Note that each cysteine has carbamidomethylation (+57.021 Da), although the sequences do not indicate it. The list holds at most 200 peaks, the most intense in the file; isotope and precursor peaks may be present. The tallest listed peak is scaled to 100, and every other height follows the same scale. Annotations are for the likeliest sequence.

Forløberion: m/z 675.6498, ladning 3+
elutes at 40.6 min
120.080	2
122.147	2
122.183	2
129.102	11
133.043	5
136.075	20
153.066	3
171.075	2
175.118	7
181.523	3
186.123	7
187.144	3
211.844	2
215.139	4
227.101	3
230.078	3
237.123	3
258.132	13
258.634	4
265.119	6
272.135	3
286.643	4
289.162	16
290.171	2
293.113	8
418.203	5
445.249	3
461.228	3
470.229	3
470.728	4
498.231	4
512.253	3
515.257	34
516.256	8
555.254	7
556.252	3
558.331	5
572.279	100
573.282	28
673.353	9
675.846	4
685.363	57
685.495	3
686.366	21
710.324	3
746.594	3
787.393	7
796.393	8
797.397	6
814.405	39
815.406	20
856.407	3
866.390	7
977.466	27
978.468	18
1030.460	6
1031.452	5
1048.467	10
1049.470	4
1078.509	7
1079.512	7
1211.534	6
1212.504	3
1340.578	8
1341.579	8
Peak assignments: y1 +R 175.118; y2 +N 289.162; y3 +E 418.203; y4 +P 515.257; y4++ 258.132; y5 +G 572.279; y5++ 286.643; y6 +L 685.363; y7 +E 814.405; y8 +Y 977.466; y9 +T 1078.509; b2 +GK 186.123; b7 673.353; b8 +N 787.393; b10 +CT 1048.467; b11 +Y 1211.534; b12 +E 1340.578; y2-NH3 272.135; y4-NH3 498.231; y5-NH3 555.254; y7-H2O 796.393; b10-H2O 1030.460; int TL-CO 187.144; int TL 215.139; int PE 227.101; int DN 230.078; int TY-CO 237.123; int TY 265.119; int YE 293.113; imm. C(cam) 133.043; imm. Y 136.075; y4++ isotope 258.634; y4 isotope 516.256; y5-NH3 isotope 556.252; y5 isotope 573.282; y6 isotope 686.366; y7-H2O isotope 797.397; y7 isotope 815.406; y8 isotope 978.468; b10 isotope 1049.470; y9 isotope 1079.512; b12 isotope 1341.579
Top candidate: GKGTTLDNCTYELGPENR - 99%
Modifications: only the fixed ones | Share of listed intensity explained: 88% | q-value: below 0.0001 | Organism: Toxoplasma gondii

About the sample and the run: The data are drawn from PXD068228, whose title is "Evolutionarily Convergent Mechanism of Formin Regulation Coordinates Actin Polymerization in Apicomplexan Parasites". Sample source (organism): Toxoplasma gondii ME49. Protease used: trypsin. Measurements were performed with Orbitrap Eclipse as the instrument.